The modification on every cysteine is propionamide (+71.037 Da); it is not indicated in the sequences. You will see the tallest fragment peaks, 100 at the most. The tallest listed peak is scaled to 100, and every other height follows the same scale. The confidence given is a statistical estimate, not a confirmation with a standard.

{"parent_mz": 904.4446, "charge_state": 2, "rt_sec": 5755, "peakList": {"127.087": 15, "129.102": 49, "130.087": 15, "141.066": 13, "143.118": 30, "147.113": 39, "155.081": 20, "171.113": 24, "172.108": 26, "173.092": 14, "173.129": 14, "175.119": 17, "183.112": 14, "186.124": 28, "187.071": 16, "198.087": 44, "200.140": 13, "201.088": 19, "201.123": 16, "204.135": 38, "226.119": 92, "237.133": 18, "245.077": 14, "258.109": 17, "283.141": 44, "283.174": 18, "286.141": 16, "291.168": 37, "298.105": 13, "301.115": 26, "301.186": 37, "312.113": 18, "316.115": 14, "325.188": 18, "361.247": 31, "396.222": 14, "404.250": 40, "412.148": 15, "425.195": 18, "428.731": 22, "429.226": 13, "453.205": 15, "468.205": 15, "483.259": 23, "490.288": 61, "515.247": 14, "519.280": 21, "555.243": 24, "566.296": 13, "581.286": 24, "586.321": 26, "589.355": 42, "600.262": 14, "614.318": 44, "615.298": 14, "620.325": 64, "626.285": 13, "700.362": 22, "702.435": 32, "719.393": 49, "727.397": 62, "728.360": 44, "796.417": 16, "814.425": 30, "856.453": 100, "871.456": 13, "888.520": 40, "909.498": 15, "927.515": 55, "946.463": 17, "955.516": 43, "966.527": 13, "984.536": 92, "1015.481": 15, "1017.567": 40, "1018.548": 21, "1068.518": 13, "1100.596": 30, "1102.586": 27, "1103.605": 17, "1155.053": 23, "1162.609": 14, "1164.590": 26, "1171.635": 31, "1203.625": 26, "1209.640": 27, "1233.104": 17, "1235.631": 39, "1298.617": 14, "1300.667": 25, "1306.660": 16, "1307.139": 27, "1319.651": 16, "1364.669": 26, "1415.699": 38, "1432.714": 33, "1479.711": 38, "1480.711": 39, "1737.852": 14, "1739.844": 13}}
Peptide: GTGLDEAM(ox)EWLVETLK
Estimated probability: 99%
Not ruled out: nothing close
Chemical formula: C79H126N18O28S
Error: +2.0 ppm
Protein: ADP-ribosylation factor-like protein 1 (ARL1, P40616)
Position in protein: 163-178
Protein's organism: Homo sapiens
Measured neutral mass: 1806.875 Da
Peaks accounted for: [(147.11, "y1"), (361.25, "y3"), (490.29, "y4"), (589.36, "y5"), (702.44, "y6"), (888.52, "y7"), (1017.57, "y8"), (1164.59, "y9"), (1235.63, "y10"), (1364.67, "y11"), (1479.71, "y12"), (129.10, "y1-H2O"), (130.09, "y1-NH3"), (1100.60, "y9-CH4SO"), (1171.64, "y10-CH4SO"), (1415.70, "y12-CH4SO"), (141.07, "b2-H2O"), (198.09, "b3-H2O"), (555.24, "b6-H2O"), (626.29, "b7-H2O"), (1480.71, "y12 iso1")]

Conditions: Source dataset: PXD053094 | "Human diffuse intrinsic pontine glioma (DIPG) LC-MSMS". The sample comes from Homo sapiens. Conditions of this sample: material: anti-Flag immunoprecipitate from whole-cell lysate; extract: Flag affinity pull-down, SDS-PAGE gel bands. Peptides were generated by digestion with trypsin. The peptide ions were fragmented by HCD; the mass spectrometer was Q Exactive HF.